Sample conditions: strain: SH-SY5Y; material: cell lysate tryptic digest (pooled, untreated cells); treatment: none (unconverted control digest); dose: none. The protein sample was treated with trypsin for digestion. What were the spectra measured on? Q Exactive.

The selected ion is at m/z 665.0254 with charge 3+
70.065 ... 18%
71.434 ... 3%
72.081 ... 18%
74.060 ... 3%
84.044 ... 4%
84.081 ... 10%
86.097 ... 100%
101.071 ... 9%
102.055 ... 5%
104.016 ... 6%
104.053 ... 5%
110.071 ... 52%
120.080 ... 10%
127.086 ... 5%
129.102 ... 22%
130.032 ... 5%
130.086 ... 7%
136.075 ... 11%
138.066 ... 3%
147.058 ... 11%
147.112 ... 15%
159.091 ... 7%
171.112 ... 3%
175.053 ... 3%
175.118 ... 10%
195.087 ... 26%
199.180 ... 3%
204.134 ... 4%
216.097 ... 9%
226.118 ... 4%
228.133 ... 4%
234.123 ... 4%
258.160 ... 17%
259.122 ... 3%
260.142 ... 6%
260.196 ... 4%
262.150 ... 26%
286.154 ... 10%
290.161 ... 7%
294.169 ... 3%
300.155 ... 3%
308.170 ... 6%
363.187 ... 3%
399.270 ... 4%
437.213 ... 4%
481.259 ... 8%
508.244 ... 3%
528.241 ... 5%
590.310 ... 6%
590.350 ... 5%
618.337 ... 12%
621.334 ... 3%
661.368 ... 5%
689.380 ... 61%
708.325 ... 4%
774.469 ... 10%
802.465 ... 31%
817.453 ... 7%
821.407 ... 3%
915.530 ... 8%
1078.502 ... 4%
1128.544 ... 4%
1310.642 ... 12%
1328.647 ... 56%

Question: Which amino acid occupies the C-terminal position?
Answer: Residue: lysine (K).

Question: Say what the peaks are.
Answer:
147.11 → y1 +K
74.06 → y1++
363.19 → y3 +TD
590.31 → y6 +GGL
1078.50 → y11
294.17 → b2 +HR
260.14 → b4++ +PQ
618.34 → b5 +V
689.38 → b6 +A
802.47 → b7 +I
129.10 → y1-H2O
130.09 → y1-NH3
590.35 → a5
774.47 → a7
171.11 → internal VA
226.12 → internal PQ
228.13 → internal QV
70.07 → Imm-P
72.08 → Imm-V
84.04 → Imm-Q-NH3
84.08 → Imm-K-NH3
86.10 → Imm-L/I
101.07 → Imm-Q
110.07 → Imm-H

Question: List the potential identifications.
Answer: HRPQVAIIC(+71.04)GSGLGGLTDK
Conf.: confident
Alternative assignments: nothing close

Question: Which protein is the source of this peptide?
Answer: Purine nucleoside phosphorylase (PNP, P00491), residues 23 to 41.

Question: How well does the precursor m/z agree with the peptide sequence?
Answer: m/z calculated: 665.0264. Resulting error: -1.6 ppm.